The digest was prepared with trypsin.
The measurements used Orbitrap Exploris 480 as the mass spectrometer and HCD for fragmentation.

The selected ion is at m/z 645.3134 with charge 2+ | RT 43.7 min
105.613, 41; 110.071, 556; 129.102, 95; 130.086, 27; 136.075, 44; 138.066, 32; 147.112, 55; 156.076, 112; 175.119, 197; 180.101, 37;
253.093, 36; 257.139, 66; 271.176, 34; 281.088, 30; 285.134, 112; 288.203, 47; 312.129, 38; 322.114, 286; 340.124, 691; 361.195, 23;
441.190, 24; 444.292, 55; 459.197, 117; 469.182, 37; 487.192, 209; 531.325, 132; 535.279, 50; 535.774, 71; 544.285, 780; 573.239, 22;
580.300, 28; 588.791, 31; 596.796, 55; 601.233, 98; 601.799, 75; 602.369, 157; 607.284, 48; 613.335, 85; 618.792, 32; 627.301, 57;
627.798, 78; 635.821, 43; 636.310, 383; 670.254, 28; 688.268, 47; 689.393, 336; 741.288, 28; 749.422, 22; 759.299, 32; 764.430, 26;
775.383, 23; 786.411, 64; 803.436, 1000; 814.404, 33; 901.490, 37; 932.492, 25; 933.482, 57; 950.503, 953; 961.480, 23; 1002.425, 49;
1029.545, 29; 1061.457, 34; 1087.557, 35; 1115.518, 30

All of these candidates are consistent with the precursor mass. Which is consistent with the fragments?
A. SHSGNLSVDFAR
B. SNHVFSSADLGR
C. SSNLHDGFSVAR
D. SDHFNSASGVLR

It's D: SDHFNSASGVLR. The counts of b and y ions that match are 4 for A, 3 for B, 3 for C and 17 for D.

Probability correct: 99%
Peak labels:
ion	m/z
imm H	110.071
y1	175.119
internal DH	253.093
internal HF-CO	257.139
y2-NH3	271.176
internal HF	285.134
y2	288.203
a3	312.129
b3-H2O	322.114
b3	340.124
y4	444.292
a4	459.197
b4-H2O	469.182
b4	487.192
y5	531.325
y10-H2O 2+	535.279
y10-NH3 2+	535.774
y10 2+	544.285
a5	573.239
b5	601.233
y11 2+	601.799
precursor-H2O 2+	636.310
b6-H2O	670.254
b6	688.268
y7	689.393
b7-H2O	741.288
b7	759.299
y8-NH3	786.411
y8	803.436
y9-H2O	932.492
y9-NH3	933.482
y9	950.503
b10	1002.425
y10	1087.557
b11	1115.518